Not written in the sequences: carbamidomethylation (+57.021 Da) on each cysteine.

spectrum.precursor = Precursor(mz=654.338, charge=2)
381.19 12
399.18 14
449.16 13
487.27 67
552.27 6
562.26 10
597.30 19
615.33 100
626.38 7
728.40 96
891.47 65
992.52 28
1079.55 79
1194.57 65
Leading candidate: IDSTYIQGSPAR
Estimated probability: 99%
Next best: none
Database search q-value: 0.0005
Order taken from the database: G8-R12
Fragment ions:
- 487.27: y5
- 615.33: y6
- 728.40: y7
- 891.47: y8
- 992.52: y9
- 1079.55: y10
- 1194.57: y11
- 597.30: y6-H2O
- 562.26: b5-H2O

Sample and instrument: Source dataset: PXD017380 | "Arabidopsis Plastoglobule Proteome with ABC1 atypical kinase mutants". The sample was taken from Arabidopsis thaliana. The sample: strain: Col-0; time: 2.5 weeks growth; medium: soil, 16 hour photoperiod. Proteins were digested with trypsin. Spectrometer: Q Exactive.